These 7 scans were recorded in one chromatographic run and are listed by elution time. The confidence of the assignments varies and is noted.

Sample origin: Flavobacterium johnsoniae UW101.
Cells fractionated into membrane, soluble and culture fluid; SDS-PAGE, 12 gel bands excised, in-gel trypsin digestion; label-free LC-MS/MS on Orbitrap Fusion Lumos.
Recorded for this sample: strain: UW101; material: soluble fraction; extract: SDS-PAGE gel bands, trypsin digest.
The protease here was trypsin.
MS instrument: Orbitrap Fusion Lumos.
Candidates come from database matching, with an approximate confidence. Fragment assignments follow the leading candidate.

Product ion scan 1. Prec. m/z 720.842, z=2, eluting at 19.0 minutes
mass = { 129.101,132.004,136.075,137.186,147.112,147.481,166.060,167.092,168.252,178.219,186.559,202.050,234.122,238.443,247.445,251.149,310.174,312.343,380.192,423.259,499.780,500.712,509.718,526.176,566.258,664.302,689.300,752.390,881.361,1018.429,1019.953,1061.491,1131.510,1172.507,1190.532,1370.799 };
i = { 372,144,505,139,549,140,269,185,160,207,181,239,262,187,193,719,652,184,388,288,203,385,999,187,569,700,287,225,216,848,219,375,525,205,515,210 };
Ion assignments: 147.11 -> y1 +K, 310.17 -> y2 +Y, 423.26 -> y3 +L, 752.39 -> y6 +NTN, 1061.49 -> y8 +H(+57.02)D, 1190.53 -> y9 +E, 664.30 -> y10^2+ +H, 251.15 -> b2 +IH, 380.19 -> b3 +E, 689.30 -> b5 +H(+57.02)D, 1018.43 -> b8 +NTN, 509.72 -> b8^2+, 1131.51 -> b9 +L, 566.26 -> b9^2+, 129.10 -> y1-H2O, 500.71 -> b8-H2O^2+, 136.08 -> immonium Y
Likeliest peptide: IHEH(+57.02)DNTNLYK (75%)

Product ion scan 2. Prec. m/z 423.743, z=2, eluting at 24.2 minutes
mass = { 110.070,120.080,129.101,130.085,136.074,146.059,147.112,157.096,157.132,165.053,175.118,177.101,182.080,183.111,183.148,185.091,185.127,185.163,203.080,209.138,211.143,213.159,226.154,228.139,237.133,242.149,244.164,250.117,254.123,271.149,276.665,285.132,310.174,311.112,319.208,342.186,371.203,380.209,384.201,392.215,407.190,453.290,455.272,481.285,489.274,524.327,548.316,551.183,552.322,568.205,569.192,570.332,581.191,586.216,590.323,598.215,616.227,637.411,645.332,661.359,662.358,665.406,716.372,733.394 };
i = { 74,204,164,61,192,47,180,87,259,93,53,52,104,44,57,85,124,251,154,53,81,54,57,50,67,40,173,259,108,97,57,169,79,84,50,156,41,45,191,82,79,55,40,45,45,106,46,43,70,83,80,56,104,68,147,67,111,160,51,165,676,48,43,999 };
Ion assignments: 182.08 -> y1 +Y, 392.22 -> y3 +PI, 548.32 -> y4 +R, 662.36 -> y5 +N, 733.39 -> y6 +A, 185.13 -> b2 +IA, 455.27 -> b4 +NR, 228.14 -> b4^2+, 552.32 -> b5 +P, 276.67 -> b5^2+, 665.41 -> b6 +I, 645.33 -> y5-NH3, 716.37 -> y6-NH3, 157.13 -> a2, 524.33 -> a5, 637.41 -> a6, 342.19 -> internal-ANR, 481.29 -> internal-NRPI, 136.07 -> immonium Y
Likeliest peptide: IANRPIY (99%)

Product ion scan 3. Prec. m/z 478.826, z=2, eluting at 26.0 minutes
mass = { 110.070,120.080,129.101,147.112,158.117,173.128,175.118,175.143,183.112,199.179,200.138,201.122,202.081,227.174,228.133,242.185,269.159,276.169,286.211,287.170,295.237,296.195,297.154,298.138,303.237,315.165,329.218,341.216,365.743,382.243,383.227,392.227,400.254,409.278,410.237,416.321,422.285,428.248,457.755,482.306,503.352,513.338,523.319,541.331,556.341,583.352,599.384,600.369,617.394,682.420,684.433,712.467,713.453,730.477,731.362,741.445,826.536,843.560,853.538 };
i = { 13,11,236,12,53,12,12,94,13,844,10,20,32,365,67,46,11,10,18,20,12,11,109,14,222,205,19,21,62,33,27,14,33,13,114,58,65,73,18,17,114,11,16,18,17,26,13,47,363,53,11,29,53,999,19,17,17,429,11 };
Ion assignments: 147.11 -> y1 +K, 303.24 -> y2 +K(+28.03), 416.32 -> y3 +L, 503.35 -> y4 +S, 617.39 -> y5 +N, 730.48 -> y6 +I, 365.74 -> y6^2+, 843.56 -> y7 +L, 422.29 -> y7^2+, 227.17 -> b2 +IL, 541.33 -> b5 +INS, 129.10 -> y1-H2O, 286.21 -> y2-NH3, 599.38 -> y5-H2O, 600.37 -> y5-NH3, 712.47 -> y6-H2O, 713.45 -> y6-NH3, 826.54 -> y7-NH3, 523.32 -> b5-H2O, 199.18 -> a2, 513.34 -> a5, 173.13 -> internal-SL-CO, 183.11 -> internal-SL-H2O, 200.14 -> internal-IN-CO, 201.12 -> internal-SL, 202.08 -> internal-NS, 228.13 -> internal-IN, 297.15 -> internal-INS-H2O, 315.17 -> internal-INS, 341.22 -> internal-LIN, 428.25 -> internal-LINS
Likeliest peptide: ILINSLK(+28.03)K (80%); or ILINSLKK(+28.03) (10%)

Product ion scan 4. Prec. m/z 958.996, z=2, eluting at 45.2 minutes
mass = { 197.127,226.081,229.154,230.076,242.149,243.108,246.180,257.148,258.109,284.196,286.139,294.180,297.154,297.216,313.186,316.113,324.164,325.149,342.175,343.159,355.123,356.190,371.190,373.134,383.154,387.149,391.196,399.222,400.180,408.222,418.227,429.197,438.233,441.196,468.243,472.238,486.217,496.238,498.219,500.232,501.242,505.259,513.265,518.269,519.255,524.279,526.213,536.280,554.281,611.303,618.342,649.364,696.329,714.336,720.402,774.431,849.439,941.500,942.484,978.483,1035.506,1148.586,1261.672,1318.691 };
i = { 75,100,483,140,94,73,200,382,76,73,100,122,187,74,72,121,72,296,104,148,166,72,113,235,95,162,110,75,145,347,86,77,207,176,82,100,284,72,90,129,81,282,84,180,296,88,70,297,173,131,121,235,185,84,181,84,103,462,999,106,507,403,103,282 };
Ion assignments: 294.18 -> y2 +FK, 408.22 -> y3 +N, 536.28 -> y4 +Q, 649.36 -> y5 +L, 720.40 -> y6 +A, 849.44 -> y7 +E, 978.48 -> y8 +E, 1035.51 -> y9 +G, 1148.59 -> y10 +L, 1261.67 -> y11 +I, 1318.69 -> y12 +G, 257.15 -> b2 +LE(+14.02), 371.19 -> b3 +N, 486.22 -> b4 +D, 391.20 -> y3-NH3, 518.27 -> y4-H2O, 519.26 -> y4-NH3, 229.15 -> a2, 284.20 -> internal-LGI, 286.14 -> internal-DLG, 313.19 -> internal-ALQ, 316.11 -> internal-GEE, 343.16 -> internal-NDL, 355.12 -> internal-E(+14.02)ND-H2O, 356.19 -> internal-LQN, 373.13 -> internal-E(+14.02)ND, 387.15 -> internal-GEEA, 399.22 -> internal-DLGI, 400.18 -> internal-NDLG, 429.20 -> internal-LGEE
Likeliest peptide: LE(+14.02)NDLGILGEEALQNFK (90%)

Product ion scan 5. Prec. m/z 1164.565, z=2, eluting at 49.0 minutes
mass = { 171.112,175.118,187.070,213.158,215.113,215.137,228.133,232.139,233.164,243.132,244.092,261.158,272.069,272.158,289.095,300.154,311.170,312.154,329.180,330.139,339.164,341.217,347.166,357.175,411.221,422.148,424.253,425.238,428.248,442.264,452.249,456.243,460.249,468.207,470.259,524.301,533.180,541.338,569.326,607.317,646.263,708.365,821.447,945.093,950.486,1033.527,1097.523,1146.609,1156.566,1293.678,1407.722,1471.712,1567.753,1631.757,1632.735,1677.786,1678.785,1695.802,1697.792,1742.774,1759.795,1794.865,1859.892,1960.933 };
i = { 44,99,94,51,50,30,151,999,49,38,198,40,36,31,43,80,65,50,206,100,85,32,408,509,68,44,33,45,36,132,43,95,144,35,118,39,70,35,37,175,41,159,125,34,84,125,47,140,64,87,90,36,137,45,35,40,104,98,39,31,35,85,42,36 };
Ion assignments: 175.12 -> y1 +R, 232.14 -> y2 +G, 347.17 -> y3 +N(+0.98), 460.25 -> y4 +L, 607.32 -> y5 +F, 708.37 -> y6 +T, 821.45 -> y7 +L, 950.49 -> y8 +E, 1097.52 -> y9 +M(+15.99), 1471.71 -> y12 +NFL, 1631.76 -> y13 +C(+57.02), 1759.80 -> y14 +Q, 171.11 -> b2 +LG, 228.13 -> b3 +G, 357.18 -> b4 +E, 470.26 -> b5 +I, 569.33 -> b6 +V, 215.11 -> y2-NH3, 330.14 -> y3-NH3, 1033.53 -> y9-CH4SO, 1146.61 -> y10-CH4SO, 1293.68 -> y11-CH4SO, 1407.72 -> y12-CH4SO, 1567.75 -> y13-CH4SO, 1695.80 -> y14-CH4SO, 1742.77 -> y14-NH3, 1794.87 -> y15-CH4SO, 339.16 -> b4-H2O, 452.25 -> b5-H2O, 329.18 -> a4, 442.26 -> a5, 187.07 -> internal-GE, 213.16 -> internal-IV, 215.14 -> internal-LT, 233.16 -> internal-FL-CO, 243.13 -> internal-EI, 244.09 -> internal-GGE, 261.16 -> internal-FL, 289.10 -> internal-QC(+57.02), 300.15 -> internal-GEI, 341.22 -> internal-IVQ, 422.15 -> internal-C(+57.02)NF
Likeliest peptide: LGGEIVQC(+57.02)NFLM(+15.99)ELTFLN(+0.98)GR (99%)

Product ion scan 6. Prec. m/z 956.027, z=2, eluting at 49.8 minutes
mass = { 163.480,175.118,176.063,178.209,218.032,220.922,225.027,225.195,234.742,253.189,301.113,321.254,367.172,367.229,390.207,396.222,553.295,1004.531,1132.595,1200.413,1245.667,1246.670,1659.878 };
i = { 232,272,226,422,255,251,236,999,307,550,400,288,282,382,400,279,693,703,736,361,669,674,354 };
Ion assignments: 175.12 -> y1 +R, 390.21 -> y3 +SQ, 1004.53 -> y9, 1132.60 -> y10 +Q, 1245.67 -> y11 +L, 253.19 -> b2 +(+26.02)-IL, 367.23 -> b3 +N, 553.30 -> b5 +GE, 225.20 -> a2, 301.11 -> internal-NGE, 1246.67 -> y11 M+1
Likeliest peptide: (+26.02)-ILNGEILQSTAIIESQR (80%)

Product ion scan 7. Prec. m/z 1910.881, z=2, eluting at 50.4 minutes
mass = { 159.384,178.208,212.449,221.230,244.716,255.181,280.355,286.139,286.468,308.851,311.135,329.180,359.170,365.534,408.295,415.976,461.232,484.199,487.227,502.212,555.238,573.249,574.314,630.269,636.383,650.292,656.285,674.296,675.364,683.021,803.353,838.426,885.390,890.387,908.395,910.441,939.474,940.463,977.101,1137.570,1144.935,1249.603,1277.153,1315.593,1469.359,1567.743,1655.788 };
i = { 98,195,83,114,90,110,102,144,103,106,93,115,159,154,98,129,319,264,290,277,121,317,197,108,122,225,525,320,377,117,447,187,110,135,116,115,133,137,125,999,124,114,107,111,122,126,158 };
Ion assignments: 461.23 -> y4, 574.31 -> y5 +L, 675.36 -> y6 +T, 838.43 -> y7 +Y, 939.47 -> y8 +T, 1137.57 -> y10 +PT, 1567.74 -> y14, 286.14 -> b3 +(+26.02)-TGT, 502.21 -> b5 +SE, 573.25 -> b6 +A, 674.30 -> b7 +T, 908.40 -> b9 +FS, 329.18 -> y3-H2O, 484.20 -> b5-H2O, 555.24 -> b6-H2O, 656.29 -> b7-H2O, 803.35 -> b8-H2O, 890.39 -> b9-H2O, 311.14 -> internal-YF, 359.17 -> internal-PNF, 487.23 -> internal-PNFQ, 650.29 -> internal-PNFQY
Likeliest peptide: (+26.02)-TGTSEATFSPNFQYFITTFSSNTQPTTYTLNEAK (40%)